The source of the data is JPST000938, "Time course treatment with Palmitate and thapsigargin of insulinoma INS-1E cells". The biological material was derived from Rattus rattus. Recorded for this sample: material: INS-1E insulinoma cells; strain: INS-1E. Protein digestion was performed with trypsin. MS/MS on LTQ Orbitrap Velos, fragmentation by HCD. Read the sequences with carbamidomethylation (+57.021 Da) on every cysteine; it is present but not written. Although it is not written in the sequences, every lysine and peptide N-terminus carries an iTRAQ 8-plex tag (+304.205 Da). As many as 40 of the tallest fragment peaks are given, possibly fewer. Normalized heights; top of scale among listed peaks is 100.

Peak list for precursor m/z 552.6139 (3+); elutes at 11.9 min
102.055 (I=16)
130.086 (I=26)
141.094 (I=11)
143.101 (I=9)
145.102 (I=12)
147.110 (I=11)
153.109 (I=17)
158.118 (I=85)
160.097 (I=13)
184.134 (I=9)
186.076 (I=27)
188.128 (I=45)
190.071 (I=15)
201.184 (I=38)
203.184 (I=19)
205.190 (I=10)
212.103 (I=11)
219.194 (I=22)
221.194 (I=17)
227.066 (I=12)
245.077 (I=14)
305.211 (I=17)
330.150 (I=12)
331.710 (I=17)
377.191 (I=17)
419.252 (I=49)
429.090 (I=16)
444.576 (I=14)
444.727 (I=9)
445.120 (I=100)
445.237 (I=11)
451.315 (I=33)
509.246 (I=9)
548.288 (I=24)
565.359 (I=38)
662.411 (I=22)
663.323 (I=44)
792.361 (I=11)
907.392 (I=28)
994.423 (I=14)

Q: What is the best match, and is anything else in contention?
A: NEDEDSPNK - confident, 99%

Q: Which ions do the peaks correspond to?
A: y1 451.315 | y2 565.359 | y3 662.411 | y3^2 331.710 | b1 419.252 | b3 663.323 | b4 792.361 | b5 907.392 | b6 994.423 | imm(E) 102.055 | intact tag 305.211

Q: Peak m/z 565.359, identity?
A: m/z 565.359 is identified as y2, representing the last 2 residues (NK), charge 1+.

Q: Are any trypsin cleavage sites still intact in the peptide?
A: No missed cleavages.